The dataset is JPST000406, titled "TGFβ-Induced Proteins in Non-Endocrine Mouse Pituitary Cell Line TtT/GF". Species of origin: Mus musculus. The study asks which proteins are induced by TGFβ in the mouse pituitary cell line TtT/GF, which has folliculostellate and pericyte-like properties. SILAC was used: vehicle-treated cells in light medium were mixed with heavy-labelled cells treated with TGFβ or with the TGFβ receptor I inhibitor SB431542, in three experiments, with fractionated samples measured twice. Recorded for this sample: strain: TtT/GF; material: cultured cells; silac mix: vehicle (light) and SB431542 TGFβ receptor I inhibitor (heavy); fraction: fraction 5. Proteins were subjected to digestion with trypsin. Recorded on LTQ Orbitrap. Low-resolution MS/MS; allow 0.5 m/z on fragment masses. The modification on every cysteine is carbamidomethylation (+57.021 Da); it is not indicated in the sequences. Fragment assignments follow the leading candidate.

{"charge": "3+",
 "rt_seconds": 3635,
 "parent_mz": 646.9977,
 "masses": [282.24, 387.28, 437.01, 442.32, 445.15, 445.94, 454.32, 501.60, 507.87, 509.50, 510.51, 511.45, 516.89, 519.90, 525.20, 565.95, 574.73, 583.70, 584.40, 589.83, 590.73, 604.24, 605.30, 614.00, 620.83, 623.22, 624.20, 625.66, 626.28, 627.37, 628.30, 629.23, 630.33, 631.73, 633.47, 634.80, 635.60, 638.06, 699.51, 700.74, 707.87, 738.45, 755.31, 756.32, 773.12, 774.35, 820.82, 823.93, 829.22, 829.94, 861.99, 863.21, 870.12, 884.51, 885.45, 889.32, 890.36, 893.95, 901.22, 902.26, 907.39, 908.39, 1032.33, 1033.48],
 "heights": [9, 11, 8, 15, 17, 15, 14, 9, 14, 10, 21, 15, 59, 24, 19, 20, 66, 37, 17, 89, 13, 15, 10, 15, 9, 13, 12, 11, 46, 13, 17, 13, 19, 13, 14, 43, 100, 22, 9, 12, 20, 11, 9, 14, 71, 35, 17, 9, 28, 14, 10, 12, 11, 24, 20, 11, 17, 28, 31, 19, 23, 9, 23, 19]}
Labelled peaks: y(2) (282.24), y(4) (525.20), y(5) (626.28), y(6) (773.12), y(6)++ (387.28), y(7) (901.22), y(8) (1032.33), y(8)++ (516.89), y(12)++ (700.74), b(8) (907.39), b(8)++ (454.32), b(9)++ (519.90), b(10)++ (583.70), b(12)++ (707.87), b(14)++ (829.22), b(15)++ (893.95), b(5)-NH3 (623.22), b(10)-H2O++ (574.73), y(5) 13C (627.37), y(7) 13C (902.26), b(8) 13C (908.39), y(8) 13C (1033.48)
Leading candidate: QK[Label:13C(6)]FETPGIMQFTNEEK[Label:13C(6)] [secure]
Monoisotopic mass: 1937.9596 Da | Matched intensity: 43% | Backbone bonds with an ion: 8 of 15 | Neutral mass: 1937.971 Da